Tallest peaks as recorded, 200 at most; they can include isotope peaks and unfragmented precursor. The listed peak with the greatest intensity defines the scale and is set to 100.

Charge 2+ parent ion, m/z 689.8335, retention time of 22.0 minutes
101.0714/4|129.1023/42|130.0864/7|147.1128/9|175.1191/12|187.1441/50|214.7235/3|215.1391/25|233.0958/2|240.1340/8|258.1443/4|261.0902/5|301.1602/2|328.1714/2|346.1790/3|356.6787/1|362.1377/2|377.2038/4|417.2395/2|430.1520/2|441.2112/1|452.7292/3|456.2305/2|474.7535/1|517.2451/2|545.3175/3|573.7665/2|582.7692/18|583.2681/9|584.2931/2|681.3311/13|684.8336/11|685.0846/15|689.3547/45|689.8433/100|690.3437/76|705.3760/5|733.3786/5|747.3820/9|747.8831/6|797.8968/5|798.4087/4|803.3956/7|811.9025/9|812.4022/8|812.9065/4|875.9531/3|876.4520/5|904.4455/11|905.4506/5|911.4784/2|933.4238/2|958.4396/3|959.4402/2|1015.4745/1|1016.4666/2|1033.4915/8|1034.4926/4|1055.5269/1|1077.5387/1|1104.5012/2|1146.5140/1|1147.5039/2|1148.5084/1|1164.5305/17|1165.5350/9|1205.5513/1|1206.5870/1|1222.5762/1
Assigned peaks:
* 147.1128 = y1 +K
* 545.3175 = y4 +NRQ
* 803.3956 = y6 +EE
* 904.4455 = y7 +T
* 452.7292 = y7^2+
* 1033.4915 = y8 +E
* 517.2451 = y8^2+
* 1164.5305 = y9 +M
* 582.7692 = y9^2+
* 215.1391 = b2 +TI
* 346.1790 = b3 +M
* 1104.5012 = b9
* 129.1023 = y1-H2O
* 130.0864 = y1-NH3
* 258.1443 = y2-NH3
* 1015.4745 = y8-H2O
* 1016.4666 = y8-NH3
* 1146.5140 = y9-H2O
* 1147.5039 = y9-NH3
* 573.7665 = y9-H2O^2+
* 328.1714 = b3-H2O
* 187.1441 = a2
* 233.0958 = internal ME-CO
* 261.0902 = internal ME
* 362.1377 = internal MET
* 101.0714 = imm Q
* 583.2681 = y9^2+ M+1
* 905.4506 = y7 M+1
* 1034.4926 = y8 M+1
* 1148.5084 = y9-NH3 M+1
* 1165.5350 = y9 M+1
Putative peptide: TIMETEENRQK (confident)
Modifications: none
Elemental formula: C55H95N17O22S
Monoisotopic mass: 1377.6558 Da
Error: -2.5 ppm
Share of listed intensity explained: 41%
Bond coverage: 7 of 10
Taxon: Mus musculus
Measured neutral mass: 1377.652 Da
Residues whose order the peaks leave open: T1-I2, N8-R9

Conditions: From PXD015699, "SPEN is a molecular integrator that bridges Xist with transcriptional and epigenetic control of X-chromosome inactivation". Sampled organism(s): Mus musculus. Conditions of this sample: material: nuclear extract; extract: GFP-trap immunoprecipitate. enzyme=trypsin. Note that the data were acquired on Q Exactive HF-X with HCD fragmentation.